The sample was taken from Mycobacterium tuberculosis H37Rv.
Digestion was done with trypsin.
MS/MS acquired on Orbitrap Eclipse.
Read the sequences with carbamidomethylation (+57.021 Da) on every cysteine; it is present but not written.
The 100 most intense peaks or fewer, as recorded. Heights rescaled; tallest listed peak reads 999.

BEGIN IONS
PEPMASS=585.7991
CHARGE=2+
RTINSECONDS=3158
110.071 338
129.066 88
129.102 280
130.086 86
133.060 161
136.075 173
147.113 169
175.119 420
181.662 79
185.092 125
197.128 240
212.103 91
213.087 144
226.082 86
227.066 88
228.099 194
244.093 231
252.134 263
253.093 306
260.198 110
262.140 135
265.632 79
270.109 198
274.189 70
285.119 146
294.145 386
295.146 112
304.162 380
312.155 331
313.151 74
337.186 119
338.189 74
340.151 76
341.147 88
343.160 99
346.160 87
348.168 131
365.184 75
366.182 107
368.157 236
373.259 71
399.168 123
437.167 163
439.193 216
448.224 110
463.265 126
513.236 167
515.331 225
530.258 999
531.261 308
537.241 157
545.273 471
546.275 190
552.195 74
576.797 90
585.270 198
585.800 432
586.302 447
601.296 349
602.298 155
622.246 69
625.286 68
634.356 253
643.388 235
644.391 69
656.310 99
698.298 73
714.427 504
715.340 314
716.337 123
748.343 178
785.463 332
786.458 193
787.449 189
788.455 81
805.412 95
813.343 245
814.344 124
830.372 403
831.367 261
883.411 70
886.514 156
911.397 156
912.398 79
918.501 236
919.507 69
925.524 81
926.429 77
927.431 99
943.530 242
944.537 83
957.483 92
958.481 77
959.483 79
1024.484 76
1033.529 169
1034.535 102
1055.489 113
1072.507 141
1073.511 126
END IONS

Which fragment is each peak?
147.113: y1 +K
260.198: y2 +L
634.356: y6
805.412: y8 +GN
918.501: y9 +L
1033.529: y10 +D
253.093: b2 +HD
366.182: b3 +L
537.241: b5 +GN
346.160: b7^2+ +PG
748.343: b8 +G
911.397: b9 +Y
1024.484: b10 +L
129.102: y1-H2O
130.086: y1-NH3
348.168: b3-H2O
576.797: prec-H2O^2+
585.800: prec^2+
110.071: H immonium
136.075: Y immonium
586.302: prec^2+ iso1
912.398: b9 iso1
919.507: y9 iso1
1034.535: y10 iso1

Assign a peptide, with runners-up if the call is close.
HDLGNPGGYLK [very high, 99%]

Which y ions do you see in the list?
y1, y2, y6, y8, y9 and y10.

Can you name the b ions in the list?
b2, b3, b5, b7, b8, b9 and b10.

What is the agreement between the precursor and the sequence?
The m/z calculates to 585.7987, so the error is +0.6 ppm.

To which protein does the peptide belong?
UTP--glucose-1-phosphate uridylyltransferase (galU, O05576), residues 267 to 277.